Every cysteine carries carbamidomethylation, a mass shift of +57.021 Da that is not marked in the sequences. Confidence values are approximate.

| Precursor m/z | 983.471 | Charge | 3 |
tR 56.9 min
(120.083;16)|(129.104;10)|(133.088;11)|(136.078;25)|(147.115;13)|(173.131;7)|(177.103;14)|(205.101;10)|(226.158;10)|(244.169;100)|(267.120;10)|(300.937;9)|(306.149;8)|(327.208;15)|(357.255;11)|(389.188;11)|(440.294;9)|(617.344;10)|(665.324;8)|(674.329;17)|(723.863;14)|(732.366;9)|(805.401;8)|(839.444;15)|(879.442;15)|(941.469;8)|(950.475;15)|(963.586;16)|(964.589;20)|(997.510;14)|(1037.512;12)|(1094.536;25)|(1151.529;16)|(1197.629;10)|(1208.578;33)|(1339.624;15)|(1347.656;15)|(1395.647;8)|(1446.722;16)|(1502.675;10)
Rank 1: GFTTGQAYSHTPVVYMNGSAFDEMIPK
Certainty: confident
Mods: none | Theoretical neutral mass: 2947.3521 Da | Backbone bonds with an ion: 16 of 26 | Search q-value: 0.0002 | Observed mass: 2947.391 Da | Order taken from the database: G1-F2, T4-T11, P12-V13, E23-M24
Assignments:
244.169 → y_2
1208.578 → y_11
136.078 → imm Y
1094.536 → y_10
674.329 → b_13^2+
1446.722 → b_14
120.083 → imm F
1151.529 → b_11
879.442 → y_7
1339.624 → y_12
950.475 → y_8
1347.656 → b_13
723.863 → b_14^2+
177.103 → a_2
147.115 → y_1
1037.512 → y_9
357.255 → y_3
389.188 → b_4-18
129.104 → y_1-18
205.101 → b_2
1502.675 → y_13
617.344 → y_5
226.158 → y_2-18
732.366 → y_6
306.149 → b_3
805.401 → b_15^2+
665.324 → b_13-18^2+

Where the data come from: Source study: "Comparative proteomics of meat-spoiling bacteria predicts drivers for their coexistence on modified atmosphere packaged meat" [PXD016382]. The protease here was trypsin. Instrument: Q Exactive HF-X, HCD.